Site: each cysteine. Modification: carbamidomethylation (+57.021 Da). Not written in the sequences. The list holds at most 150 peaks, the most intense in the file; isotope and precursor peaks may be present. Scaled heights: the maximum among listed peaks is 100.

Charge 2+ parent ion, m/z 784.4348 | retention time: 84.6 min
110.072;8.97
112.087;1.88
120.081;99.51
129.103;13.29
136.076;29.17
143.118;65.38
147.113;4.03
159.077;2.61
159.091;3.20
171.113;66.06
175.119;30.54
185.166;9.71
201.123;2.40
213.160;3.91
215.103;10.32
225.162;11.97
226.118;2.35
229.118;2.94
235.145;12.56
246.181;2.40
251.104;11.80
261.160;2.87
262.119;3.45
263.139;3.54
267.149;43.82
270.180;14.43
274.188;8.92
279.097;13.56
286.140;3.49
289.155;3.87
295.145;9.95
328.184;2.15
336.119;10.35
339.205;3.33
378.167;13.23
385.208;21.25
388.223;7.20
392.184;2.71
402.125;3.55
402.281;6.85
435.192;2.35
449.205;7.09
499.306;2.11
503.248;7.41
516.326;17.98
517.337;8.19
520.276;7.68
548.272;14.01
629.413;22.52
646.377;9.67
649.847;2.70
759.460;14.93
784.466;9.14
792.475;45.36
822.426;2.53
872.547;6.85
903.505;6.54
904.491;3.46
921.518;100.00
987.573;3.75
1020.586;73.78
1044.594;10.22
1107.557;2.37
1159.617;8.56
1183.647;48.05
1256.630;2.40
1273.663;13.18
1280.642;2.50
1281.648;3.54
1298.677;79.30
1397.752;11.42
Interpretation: GLVDYVEYLNKVR
Confidence: strong
Monoisotopic mass: 1566.8406 Da | Cleavages seen: 11 of 12 | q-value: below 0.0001 | Protein match: DNA gyrase subunit B (gyrB, A0AAJ5VBE1) | Location: 266-278
Matched peaks: {"921.518": "y7", "1298.677": "y10", "1020.586": "y8", "171.113": "b2", "143.118": "a2", "1183.647": "y9", "792.475": "y6", "175.119": "y1", "136.076": "imm(Y)", "629.413": "y5", "385.208": "b4", "516.326": "y4", "270.180": "b3", "548.272": "b5", "279.097": "int(DY)", "378.167": "int(VDY)", "235.145": "int(YV-CO)", "251.104": "int(DY-CO)", "1397.752": "y11", "215.103": "int(VD)", "185.166": "int(LV-CO)", "274.188": "y2", "520.276": "a5", "388.223": "y6-NH3^2", "402.281": "y3", "903.505": "y7-H2O", "213.160": "int(LV)", "263.139": "int(YV)", "1281.648": "y10-NH3", "904.491": "y7-NH3", "229.118": "int(VE)", "392.184": "int(YVE)", "649.847": "y10^2", "201.123": "int(VE-CO)", "112.087": "imm(R-NH3)"}
Likely co-fragmented peptide: FFNDGDIIEGTIVK, charge 2, m/z 784.40; its peaks: y1 147.113, y2 246.181, b2 295.145, y5 517.337, y6 646.377, y7 759.460, y8 872.547, y9 987.573, y10 1044.594, y11 1159.617, y12 1273.663

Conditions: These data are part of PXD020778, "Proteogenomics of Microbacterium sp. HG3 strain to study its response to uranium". Derived from Microbacterium sp. Experimental condition: strain: HG3. Digestion was done with trypsin. MS/MS acquired on Q Exactive HF.